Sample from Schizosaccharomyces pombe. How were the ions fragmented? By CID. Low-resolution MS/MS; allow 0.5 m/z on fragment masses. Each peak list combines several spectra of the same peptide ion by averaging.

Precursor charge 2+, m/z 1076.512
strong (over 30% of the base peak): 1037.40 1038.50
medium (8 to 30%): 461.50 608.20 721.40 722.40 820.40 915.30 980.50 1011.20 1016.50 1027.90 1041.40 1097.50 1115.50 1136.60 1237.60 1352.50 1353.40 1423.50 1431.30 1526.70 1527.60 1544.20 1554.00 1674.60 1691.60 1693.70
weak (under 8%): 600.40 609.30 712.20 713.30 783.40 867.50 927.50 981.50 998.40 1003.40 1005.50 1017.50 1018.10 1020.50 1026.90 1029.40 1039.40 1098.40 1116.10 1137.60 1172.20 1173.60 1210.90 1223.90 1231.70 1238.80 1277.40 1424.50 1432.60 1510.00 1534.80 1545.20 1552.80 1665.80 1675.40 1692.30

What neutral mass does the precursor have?
2151.009 Da, found by subtracting 1.00728 from the m/z and multiplying the difference by 2.

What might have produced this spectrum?
- GMALNLEADTVGC[Carbamidomethyl]VLFGNDR: very high, 99%

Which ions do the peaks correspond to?
y9 = 1037.40 | y9 M+1 = 1038.50 | y5 = 608.20 | y6 = 721.40 | b11 = 1115.50 | b16 = 1691.60 | y8 = 980.50 | y12 = 1352.50 | y13 = 1423.50 | y10 = 1136.60 | y7 = 820.40 | y12 M+1 = 1353.40 | y11 = 1237.60 | b15-18 = 1526.70 | b11-18 = 1097.50 | b10 = 1016.50 | y14 M+1 = 1554.00 | b15-18 M+1 = 1527.60 | y6 M+1 = 722.40 | b9 = 915.30 | y13 M+1 = 1424.50 | y14 = 1552.80 | y8 M+1 = 981.50 | y10 M+1 = 1137.60 | b8-17 = 783.40 | y5 M+1 = 609.30 | b10 M+1 = 1017.50 | b10-18 = 998.40 | b6 = 600.40 | y14-18 = 1534.80 | y15 = 1665.80 | y9-17 = 1020.50

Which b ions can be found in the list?
b6, b9, b10, b11 and b16.